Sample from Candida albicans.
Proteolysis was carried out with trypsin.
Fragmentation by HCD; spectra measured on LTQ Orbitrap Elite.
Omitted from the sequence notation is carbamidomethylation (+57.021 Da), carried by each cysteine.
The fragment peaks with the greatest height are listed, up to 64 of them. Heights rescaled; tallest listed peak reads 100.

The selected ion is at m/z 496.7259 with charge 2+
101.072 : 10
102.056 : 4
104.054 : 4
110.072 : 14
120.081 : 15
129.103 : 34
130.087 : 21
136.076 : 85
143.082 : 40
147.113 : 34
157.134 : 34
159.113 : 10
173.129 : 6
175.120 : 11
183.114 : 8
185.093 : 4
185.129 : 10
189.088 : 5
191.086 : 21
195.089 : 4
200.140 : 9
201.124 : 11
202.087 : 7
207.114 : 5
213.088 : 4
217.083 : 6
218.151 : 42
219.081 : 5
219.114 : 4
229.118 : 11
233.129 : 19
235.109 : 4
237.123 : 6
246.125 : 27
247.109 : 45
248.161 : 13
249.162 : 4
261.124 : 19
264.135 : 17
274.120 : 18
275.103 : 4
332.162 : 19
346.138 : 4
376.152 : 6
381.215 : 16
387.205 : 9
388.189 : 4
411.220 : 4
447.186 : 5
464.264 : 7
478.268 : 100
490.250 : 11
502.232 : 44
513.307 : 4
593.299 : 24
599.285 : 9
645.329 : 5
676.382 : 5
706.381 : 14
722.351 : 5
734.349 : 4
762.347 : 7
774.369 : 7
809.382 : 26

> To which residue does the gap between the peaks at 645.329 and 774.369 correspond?
The gap is 129.040, which matches glutamate (E), residue mass 129.043.

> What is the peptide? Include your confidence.
1. SMESFYTK (confidence 98%)

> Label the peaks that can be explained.
102.056 -> imm E, 104.054 -> imm M, 120.081 -> imm F, 129.103 -> y1-H2O, 130.087 -> y1-NH3, 136.076 -> imm Y, 147.113 -> y1, 191.086 -> a2, 219.081 -> b2, 248.161 -> y2, 645.329 -> y5, 774.369 -> y6

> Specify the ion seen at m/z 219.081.
It is b2 at m/z 219.081: the first 2 residues (SM), charge 1+.